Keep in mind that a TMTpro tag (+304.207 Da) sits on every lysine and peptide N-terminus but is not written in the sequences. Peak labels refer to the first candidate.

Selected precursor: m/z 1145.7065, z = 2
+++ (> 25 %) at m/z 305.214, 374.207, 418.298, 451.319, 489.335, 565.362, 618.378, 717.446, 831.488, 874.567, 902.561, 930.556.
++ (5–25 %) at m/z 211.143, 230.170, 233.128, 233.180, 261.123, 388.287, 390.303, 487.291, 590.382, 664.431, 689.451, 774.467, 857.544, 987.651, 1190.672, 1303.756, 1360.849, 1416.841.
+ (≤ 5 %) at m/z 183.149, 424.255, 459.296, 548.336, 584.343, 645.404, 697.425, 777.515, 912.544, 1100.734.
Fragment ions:
183.149 → int. LP-CO
211.143 → int. LP
233.128 → int. PY-CO
261.123 → int. PY
305.214 → cleaved tag
374.207 → int. PYL
390.303 → a1
418.298 → b1
424.255 → int. PLVN
451.319 → y1
487.291 → int. PYLL
489.335 → b2
548.336 → y2-NH3
565.362 → y2
584.343 → int. PYLLP
590.382 → a3
618.378 → b3
664.431 → y3
689.451 → a4
697.425 → int. PYLLPL
717.446 → b4
774.467 → b5
777.515 → y4
831.488 → b6
857.544 → y5-NH3
874.567 → y5
902.561 → a7
912.544 → b7-H2O
930.556 → b7
987.651 → y6
1100.734 → y7
1190.672 → b9
1303.756 → b10
1360.849 → y9
1416.841 → b11
ID: IAEVGGVPYLLPLVNK
How sure: almost certain
PTMs: only the fixed ones
Chemical formula: C96[13C]14H182N20[15N]4O27
Monoisotopic mass: 2289.3957 Da
Bonds covered: 14 of 15
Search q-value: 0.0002
Neutral mass: 2289.398 Da

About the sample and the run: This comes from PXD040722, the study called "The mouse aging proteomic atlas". Biological source: Mus musculus. Conditions of this sample: strain: C57BL/6J; genotype: wild type; mixed in run: ages 6, 15, 24 and 30 months. Digestion of the proteins employed trypsin. Acquisition was done on Orbitrap Fusion Lumos.